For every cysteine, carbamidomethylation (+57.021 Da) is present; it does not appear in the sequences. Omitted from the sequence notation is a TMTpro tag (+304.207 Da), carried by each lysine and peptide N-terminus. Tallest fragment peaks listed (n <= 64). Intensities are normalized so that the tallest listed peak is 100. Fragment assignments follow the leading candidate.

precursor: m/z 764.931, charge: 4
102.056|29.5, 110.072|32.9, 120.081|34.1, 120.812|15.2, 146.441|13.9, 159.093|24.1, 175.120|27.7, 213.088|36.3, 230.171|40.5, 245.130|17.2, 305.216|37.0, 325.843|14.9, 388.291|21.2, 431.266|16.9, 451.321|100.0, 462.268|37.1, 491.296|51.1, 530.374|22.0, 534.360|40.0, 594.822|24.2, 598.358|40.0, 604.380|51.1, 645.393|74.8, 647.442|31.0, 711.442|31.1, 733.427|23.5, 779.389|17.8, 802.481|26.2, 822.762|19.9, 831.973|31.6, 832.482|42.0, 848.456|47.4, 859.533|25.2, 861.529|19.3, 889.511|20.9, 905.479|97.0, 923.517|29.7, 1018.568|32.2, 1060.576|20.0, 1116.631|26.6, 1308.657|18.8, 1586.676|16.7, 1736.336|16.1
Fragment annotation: 451.321 -> y1; 905.479 -> b5; 645.393 -> internal PKD; 491.296 -> b1; 604.380 -> b2; 848.456 -> b4; 832.482 -> b9 2+ M+1; 598.358 -> y2; 534.360 -> y2-CH4SO; 462.268 -> y5 2+; 305.216 -> whole tag; 213.088 -> internal DP; 120.081 -> immonium F; 1018.568 -> b6; 831.973 -> b9 2+; 711.442 -> y3; 647.442 -> y3-CH4SO; 923.517 -> y5; 102.056 -> immonium E; 159.093 -> immonium W; 733.427 -> b3; 889.511 -> internal PKDPF; 245.130 -> internal PF
Peptide matches:
#1 WIEDGIPKDPFLNPDLM[Oxidation]K (almost certain)
Modifications: oxidation on M17
Molecular formula: C123[13C]21H225N25[15N]6O38S
Monoisotopic mass: 3055.6874 Da
Intensity explained: 69%
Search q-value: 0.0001
From protein: Guanine nucleotide-binding protein G(I)/G(S)/G(O) subunit gamma-13 (Gng13, Q9JMF3)
Location: 37-54
Protein's organism: Mus musculus
Observed mass: 3055.695 Da
Order not shown by the fragments: P7-D9, P10-N13, P14-D15

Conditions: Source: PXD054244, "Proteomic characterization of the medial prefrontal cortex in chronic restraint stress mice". Sample from Mus musculus. Recorded for this sample: material: medial prefrontal cortex. The digesting enzyme was trypsin. The spectra were recorded on Orbitrap Fusion Lumos.